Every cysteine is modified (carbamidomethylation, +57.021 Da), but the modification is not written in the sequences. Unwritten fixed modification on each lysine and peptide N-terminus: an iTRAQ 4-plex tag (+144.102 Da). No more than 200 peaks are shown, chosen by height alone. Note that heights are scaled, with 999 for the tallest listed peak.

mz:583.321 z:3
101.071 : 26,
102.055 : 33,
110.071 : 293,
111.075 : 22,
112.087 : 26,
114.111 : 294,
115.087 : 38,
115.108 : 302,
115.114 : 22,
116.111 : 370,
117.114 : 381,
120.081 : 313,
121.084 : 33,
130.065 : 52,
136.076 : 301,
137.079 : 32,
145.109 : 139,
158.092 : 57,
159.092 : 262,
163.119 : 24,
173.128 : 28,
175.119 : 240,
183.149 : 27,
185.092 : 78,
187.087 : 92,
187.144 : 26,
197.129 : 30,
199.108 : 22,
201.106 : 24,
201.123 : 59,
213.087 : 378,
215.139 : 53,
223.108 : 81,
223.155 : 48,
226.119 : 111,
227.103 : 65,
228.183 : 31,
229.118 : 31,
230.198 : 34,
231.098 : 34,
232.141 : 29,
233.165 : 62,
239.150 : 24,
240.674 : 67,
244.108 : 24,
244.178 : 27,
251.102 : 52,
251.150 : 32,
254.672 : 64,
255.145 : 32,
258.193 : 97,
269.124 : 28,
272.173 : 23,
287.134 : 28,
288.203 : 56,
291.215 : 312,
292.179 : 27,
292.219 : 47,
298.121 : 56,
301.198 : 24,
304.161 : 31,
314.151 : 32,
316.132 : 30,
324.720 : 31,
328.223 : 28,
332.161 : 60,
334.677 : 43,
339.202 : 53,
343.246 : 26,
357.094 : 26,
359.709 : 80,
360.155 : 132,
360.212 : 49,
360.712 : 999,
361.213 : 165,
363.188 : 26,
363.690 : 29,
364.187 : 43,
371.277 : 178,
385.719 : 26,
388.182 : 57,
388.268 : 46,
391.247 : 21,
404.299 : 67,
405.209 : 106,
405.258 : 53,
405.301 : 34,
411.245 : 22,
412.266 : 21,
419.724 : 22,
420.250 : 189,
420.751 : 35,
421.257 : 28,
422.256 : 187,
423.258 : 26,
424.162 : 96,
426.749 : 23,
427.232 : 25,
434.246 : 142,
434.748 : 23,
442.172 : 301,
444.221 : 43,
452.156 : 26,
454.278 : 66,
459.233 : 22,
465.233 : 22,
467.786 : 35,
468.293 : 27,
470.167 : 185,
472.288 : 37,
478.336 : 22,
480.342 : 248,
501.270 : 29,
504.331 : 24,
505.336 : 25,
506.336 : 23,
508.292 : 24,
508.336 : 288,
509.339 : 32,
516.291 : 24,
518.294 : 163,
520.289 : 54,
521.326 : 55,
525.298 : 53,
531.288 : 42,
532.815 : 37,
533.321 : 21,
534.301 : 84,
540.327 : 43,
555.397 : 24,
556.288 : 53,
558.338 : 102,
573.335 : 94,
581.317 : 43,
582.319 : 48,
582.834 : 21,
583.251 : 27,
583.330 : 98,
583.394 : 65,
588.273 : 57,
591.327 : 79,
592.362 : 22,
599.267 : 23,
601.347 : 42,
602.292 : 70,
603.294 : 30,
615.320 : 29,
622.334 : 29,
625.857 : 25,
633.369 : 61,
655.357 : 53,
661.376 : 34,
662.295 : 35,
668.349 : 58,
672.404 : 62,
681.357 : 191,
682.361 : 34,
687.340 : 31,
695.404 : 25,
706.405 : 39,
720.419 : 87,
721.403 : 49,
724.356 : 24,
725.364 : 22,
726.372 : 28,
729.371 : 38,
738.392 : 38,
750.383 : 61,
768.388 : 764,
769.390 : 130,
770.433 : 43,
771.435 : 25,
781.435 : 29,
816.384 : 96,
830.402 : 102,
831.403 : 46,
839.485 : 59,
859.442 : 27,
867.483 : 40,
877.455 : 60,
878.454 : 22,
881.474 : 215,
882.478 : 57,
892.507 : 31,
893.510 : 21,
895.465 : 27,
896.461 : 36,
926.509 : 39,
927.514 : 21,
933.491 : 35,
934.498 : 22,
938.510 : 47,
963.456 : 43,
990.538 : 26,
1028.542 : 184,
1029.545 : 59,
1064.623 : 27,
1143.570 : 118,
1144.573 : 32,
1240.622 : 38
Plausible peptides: {"LLHPDFISYLTER": "high, 99%"}
Chemical formula: C79[13C]3H126N19[15N]O22
Monoisotopic mass: 1746.9427 Da
Protein: Alpha-N-acetylgalactosaminide alpha-2,6-sialyltransferase 2 (St6galnac2, P70277)
Position in protein: 273-285
Protein's organism: Mus musculus
Residues whose order the peaks leave open: none
Annotated peaks: 102.06 immonium E, 110.07 immonium H, 111.08 immonium H 13C, 112.09 immonium R-NH3, 114.11 reporter ion, 115.11 reporter ion, 115.11 reporter ion, 116.11 reporter ion, 117.11 reporter ion, 120.08 immonium F, 121.08 immonium F 13C, 136.08 immonium Y, 137.08 immonium Y 13C, 145.11 whole tag, 158.09 y1-NH3, 173.13 IS-CO internal, 175.12 y1, 185.09 PD-CO internal, 187.14 LT-CO internal, 197.13 LT-H2O internal, 201.12 IS internal, 213.09 PD internal, 215.14 LT internal, 223.11 SY-CO internal, 223.16 LH-CO internal, 230.20 a1, 231.10 TE internal, 251.10 SY internal, 251.15 LH internal, 254.67 b3++, 258.19 b1, 287.13 y2-NH3, 304.16 y2, 360.16 PDF internal, 360.71 b5++, 361.21 b5++ 13C, 364.19 ISY internal, 371.28 b2, 388.18 y3-NH3, 405.21 y3, 434.25 b6++, 434.75 b6++ 13C, 465.23 SYLT internal, 480.34 a3, 501.27 y4-NH3, 508.34 b3, 509.34 b3 13C, 518.29 y4, 525.30 b8-H2O++, 534.30 b8++, 681.36 y5, 682.36 y5 13C, 720.42 b5, 750.38 y6-H2O, 768.39 y6, 769.39 y6 13C, 839.49 a6, 867.48 b6, 881.47 y7, 882.48 y7 13C, 1028.54 y8, 1029.55 y8 13C, 1143.57 y9, 1144.57 y9 13C, 1240.62 y10

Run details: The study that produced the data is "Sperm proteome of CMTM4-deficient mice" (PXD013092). Sample origin: Mus musculus. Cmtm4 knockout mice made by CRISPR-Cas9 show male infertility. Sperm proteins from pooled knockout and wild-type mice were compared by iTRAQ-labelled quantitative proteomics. Experimental condition: material: sperm; itraq mix: Cmtm4 knockout and wild type. Protease used: trypsin. What were the spectra measured on? Q Exactive.